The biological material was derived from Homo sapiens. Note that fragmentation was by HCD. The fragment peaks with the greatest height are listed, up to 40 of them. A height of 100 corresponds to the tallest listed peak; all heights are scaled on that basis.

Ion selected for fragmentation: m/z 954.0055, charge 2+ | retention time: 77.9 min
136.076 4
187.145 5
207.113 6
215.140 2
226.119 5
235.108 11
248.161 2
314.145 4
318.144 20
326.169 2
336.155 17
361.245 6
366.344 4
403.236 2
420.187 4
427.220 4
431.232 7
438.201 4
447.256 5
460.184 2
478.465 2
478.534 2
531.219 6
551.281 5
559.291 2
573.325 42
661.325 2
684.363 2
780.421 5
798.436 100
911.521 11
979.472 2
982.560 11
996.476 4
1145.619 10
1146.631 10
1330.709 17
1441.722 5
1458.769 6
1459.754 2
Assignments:
248.161: y(2)
361.245: y(3)
573.325: y(5)
798.436: y(7)
911.521: y(8)
982.560: y(9)
1145.619: y(10)
1330.709: y(12)
1458.769: y(13)
235.108: b(2)
336.155: b(3)
996.476: b(9)
684.363: y(6)-NH3
780.421: y(7)-H2O
447.256: y(8)-H2O++
1441.722: y(13)-NH3
318.144: b(3)-H2O
431.232: b(4)-H2O
559.291: b(5)-H2O
207.113: a(2)
187.145: internal-TI-CO
215.140: internal-TI
226.119: internal-PQ
314.145: internal-QGQ
326.169: internal-PDL
420.187: internal-GQYA
427.220: internal-PDLT
438.201: internal-PQPD
551.281: internal-PQPDL
136.076: imm. Y
1146.631: y(10) 13C
Candidates, best first:
  AYTIQGQYAIPQPDLTK (99%)
Elemental formula: C87H135N21O27
Calculated monoisotopic mass: 1905.9836 Da
Explained intensity: 93%
Backbone bonds with an ion: 11 of 16
Precursor neutral mass: 1905.996 Da